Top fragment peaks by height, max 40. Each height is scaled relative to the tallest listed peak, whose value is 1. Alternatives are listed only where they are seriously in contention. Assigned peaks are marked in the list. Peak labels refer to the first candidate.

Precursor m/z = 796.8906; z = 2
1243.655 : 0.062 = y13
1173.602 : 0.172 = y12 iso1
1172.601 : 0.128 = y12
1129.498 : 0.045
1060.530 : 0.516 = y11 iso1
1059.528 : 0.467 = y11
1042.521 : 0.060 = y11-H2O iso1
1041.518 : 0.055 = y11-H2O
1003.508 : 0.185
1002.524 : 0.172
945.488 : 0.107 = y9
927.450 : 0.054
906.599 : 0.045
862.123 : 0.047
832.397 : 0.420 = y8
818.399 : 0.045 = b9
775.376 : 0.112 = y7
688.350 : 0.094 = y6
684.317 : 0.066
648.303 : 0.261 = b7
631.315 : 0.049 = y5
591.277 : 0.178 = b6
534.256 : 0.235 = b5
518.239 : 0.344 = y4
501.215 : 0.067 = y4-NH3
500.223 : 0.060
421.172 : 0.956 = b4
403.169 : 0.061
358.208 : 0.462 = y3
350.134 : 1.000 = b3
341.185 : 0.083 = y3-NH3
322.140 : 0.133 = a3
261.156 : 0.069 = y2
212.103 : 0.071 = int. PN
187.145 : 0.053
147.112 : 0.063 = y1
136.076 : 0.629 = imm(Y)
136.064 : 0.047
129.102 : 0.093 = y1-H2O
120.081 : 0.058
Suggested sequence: (fo)-SAYALGGLGSGIC(cam)PNK [90%]
Mass error: +0.1 ppm
Share of listed intensity explained: 89%
Source protein: Carbamoyl-phosphate synthase [ammonia], mitochondrial (Cps1, Q8C196)
Position in protein: 588-603
Organism: Mus musculus
Precursor neutral mass: 1591.767 Da
Residues the ladder does not order: S1-Y3

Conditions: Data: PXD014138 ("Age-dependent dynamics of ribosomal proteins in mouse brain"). Species of origin: Mus musculus. Ribosome-enriched fractions briefly run into 1D SDS gel, reduced (DTT), alkylated (iodoacetamide), in-gel trypsin digested; nano-LC on 500 mm x 75 µm C18 column (Ultimate 3000) with Orbitrap Fusion, DDA and DIA acquisition. Recorded for this sample: strain: CD-1 IGS. Peptides were generated by digestion with trypsin. Spectra from Orbitrap Fusion.